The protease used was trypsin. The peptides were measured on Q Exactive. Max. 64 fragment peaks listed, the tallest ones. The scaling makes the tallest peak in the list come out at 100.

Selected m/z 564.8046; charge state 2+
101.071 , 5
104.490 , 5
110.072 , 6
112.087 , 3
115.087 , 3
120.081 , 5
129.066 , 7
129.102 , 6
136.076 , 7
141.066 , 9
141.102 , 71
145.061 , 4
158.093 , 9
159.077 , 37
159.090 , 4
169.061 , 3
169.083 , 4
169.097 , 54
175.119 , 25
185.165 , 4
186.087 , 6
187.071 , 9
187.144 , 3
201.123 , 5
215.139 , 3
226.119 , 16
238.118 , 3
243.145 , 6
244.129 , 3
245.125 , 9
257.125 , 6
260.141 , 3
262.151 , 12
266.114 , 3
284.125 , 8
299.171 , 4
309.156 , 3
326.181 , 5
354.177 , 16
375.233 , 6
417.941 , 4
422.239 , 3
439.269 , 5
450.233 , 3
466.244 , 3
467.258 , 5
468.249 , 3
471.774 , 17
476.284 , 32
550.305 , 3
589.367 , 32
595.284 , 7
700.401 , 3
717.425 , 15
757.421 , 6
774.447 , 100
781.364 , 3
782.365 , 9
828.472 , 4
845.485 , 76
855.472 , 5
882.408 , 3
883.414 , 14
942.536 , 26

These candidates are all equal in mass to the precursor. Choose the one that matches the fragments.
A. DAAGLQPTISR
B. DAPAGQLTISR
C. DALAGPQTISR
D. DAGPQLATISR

B - DAPAGQLTISR. How many b and y ions match? 7 for A, 12 for B, 7 for C and 7 for D.

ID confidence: almost certain
Assigned peaks: y1+ at 175.119, y2+ at 262.151, y3+ at 375.233, y4+ at 476.284, y5+ at 589.367, y6+ at 717.425, y7+ at 774.447, y8+ at 845.485, y9+ at 942.536, y9++ at 471.774, b2+ at 187.071, b3+ at 284.125, y1-NH3+ at 158.093, y2-NH3+ at 245.125, y6-NH3+ at 700.401, y7-NH3+ at 757.421, b2-H2O+ at 169.061, b3-H2O+ at 266.114, a2+ at 159.077, internal-AG at 129.066, internal-AP-CO at 141.102, internal-AP at 169.097, internal-GQ at 186.087, internal-LT-CO at 187.144, internal-IS at 201.123, internal-LT at 215.139, internal-PAG at 226.119, internal-AGQ at 257.125, internal-GQL at 299.171, internal-PAGQ at 354.177, internal-PAGQL at 467.258, imm Q at 101.071, imm R-NH3 at 112.087
Likely co-fragmented peptide: SGVTWEQYR (2+), giving b2+ at 145.061, b3+ at 244.129, y3+ at 466.244, y4+ at 595.284, y5+ at 781.364, y6+ at 882.408